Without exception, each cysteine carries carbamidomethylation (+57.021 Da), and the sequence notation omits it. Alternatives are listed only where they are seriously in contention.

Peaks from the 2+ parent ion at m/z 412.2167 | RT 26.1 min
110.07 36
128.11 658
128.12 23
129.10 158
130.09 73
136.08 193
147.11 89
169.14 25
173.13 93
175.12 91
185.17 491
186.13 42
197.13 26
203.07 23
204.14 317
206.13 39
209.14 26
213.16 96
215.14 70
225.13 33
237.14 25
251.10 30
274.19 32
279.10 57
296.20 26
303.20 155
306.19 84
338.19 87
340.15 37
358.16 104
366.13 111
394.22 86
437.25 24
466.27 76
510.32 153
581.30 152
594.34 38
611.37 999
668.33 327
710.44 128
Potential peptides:
  (ac)-LSDYVGK, probability 99%
PTMs: acetylation on the N-terminus
Calculated monoisotopic mass: 822.4123 Da
Precursor mass error: +7.9 ppm
Share of listed intensity explained: 51%
Cleavages seen: 6 of 6
Species: Homo sapiens
Observed mass: 822.419 Da
Stretches of unproven order: none
Assignments: a1 128.11 | y6 668.33 | y2 204.14 | imm. Y 136.08 | y1-H2O 129.10 | y3 303.20 | y5 581.30 | internal-SDY 366.13 | b3 358.16 | y1 147.11 | y4 466.27 | y1-NH3 130.09 | a2 215.14 | internal-DY 279.10 | y2-H2O 186.13 | b3-H2O 340.15 | b2-H2O 225.13 | internal-DY-CO 251.10 | internal-SD 203.07

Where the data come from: Species sampled: Homo sapiens. The digesting enzyme was trypsin. Fragmentation: HCD.